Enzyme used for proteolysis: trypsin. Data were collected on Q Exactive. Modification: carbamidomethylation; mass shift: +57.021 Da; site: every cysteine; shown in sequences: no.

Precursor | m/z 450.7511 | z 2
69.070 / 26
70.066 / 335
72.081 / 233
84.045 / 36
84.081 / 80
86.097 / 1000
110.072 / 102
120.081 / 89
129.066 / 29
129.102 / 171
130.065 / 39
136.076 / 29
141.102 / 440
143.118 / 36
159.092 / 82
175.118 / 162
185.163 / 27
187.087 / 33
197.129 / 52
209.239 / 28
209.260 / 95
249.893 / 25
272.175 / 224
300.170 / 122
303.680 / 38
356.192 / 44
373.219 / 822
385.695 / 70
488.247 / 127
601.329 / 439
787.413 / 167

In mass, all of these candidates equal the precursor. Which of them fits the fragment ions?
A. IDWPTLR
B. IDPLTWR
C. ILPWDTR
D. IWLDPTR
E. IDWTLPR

Choose D, IWLDPTR.

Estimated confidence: high, 99%
Assignments: 175.118: y1 | 373.219: y3 | 488.247: y4 | 601.329: y5 | 787.413: y6 | 300.170: b2 | 356.192: y3-NH3 | 385.695: y6-NH3²⁺ | 272.175: a2 | 70.066: imm(P) | 86.097: imm(L/I) | 159.092: imm(W)